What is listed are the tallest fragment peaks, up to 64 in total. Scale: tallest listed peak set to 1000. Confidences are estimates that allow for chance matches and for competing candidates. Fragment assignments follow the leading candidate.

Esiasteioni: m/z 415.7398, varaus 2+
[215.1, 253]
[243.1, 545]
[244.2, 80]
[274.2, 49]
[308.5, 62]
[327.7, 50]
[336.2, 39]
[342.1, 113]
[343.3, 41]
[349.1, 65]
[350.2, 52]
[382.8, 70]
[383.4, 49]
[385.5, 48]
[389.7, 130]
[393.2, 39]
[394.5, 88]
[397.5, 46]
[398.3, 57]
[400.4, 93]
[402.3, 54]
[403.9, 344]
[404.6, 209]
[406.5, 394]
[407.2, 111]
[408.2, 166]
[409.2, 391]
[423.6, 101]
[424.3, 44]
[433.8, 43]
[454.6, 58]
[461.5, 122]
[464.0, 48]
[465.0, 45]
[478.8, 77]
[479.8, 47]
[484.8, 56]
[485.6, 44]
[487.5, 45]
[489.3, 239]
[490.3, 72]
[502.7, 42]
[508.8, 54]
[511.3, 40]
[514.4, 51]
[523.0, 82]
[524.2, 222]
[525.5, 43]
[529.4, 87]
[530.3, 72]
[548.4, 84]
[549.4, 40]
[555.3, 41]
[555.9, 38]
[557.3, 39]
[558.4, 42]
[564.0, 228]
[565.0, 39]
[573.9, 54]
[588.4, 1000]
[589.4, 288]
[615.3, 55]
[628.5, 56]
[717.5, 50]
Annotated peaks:
mz,ion
274.2,y2
402.3,y3
489.3,y4
588.4,y5
717.5,y6
243.1,b2
342.1,b3
557.3,b5
215.1,a2
529.4,a5
406.5,prec-H2O²⁺
490.3,y4+i
589.4,y5+i
Matches:
1) LEVSQVR (fairly high)
Modifications: none; Calculated monoisotopic mass: 829.4658 Da; Mass error: -0.9 ppm; Matched intensity: 43%; Protein's organism: Chlamydomonas reinhardtii; Residues the ladder does not order: V6-R7

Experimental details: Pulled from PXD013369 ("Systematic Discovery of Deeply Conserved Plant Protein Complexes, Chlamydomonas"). Sample source (organism): Chlamydomonas reinhardtii. Sample conditions: run type: fraction series; strain: UTEX 2337 (cell wall-less); material: whole cells; extract: nuclear extract (CelLytic PN kit); method: size exclusion fractionation (BioSep-SEC-s4000), Orbitrap Fusion; fraction: 27. The sample was digested using trypsin. Fragment m/z values are accurate only to about 0.5.